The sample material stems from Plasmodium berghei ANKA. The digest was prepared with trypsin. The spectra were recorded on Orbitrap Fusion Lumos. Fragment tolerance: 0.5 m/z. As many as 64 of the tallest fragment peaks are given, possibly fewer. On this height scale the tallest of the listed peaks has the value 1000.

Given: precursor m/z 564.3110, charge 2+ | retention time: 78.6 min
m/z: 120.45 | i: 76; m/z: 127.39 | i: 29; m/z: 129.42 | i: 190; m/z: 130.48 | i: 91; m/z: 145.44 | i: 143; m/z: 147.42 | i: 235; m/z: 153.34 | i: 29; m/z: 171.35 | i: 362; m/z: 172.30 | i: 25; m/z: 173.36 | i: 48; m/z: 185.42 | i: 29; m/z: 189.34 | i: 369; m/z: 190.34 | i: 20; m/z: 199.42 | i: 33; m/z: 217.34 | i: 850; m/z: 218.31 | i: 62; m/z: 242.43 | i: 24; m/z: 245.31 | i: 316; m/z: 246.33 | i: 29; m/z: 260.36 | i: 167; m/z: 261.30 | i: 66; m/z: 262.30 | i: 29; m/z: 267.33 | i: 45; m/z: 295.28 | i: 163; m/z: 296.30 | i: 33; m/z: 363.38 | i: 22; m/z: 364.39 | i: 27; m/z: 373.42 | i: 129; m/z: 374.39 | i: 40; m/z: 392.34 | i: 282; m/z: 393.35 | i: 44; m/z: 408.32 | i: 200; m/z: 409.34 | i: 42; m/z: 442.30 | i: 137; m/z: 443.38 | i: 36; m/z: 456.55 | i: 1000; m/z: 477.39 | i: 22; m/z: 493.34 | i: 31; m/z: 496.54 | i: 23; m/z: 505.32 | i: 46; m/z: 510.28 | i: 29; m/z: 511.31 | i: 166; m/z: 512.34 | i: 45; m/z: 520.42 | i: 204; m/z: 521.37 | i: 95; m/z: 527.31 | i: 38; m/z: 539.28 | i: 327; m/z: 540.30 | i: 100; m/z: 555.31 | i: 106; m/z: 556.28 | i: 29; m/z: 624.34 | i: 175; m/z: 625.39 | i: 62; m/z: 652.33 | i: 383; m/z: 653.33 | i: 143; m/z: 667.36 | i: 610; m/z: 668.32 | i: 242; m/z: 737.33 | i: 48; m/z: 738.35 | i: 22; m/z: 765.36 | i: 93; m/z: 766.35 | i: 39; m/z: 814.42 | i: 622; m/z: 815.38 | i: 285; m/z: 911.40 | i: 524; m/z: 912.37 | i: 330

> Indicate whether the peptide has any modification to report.
No, nothing to report.

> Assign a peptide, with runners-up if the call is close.
TDPFFFLIK [99%]

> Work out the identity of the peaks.
- 147.42: y1
- 260.36: y2
- 373.42: y3
- 520.42: y4
- 667.36: y5
- 814.42: y6
- 911.40: y7
- 456.55: y7^2+
- 217.34: b2
- 737.33: b6-H2O
- 189.34: a2
- 555.31: parent-H2O^2+
- 374.39: y3 isotope
- 521.37: y4 isotope
- 668.32: y5 isotope
- 738.35: b6-H2O isotope
- 815.38: y6 isotope
- 912.37: y7 isotope

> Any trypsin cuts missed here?
No, none.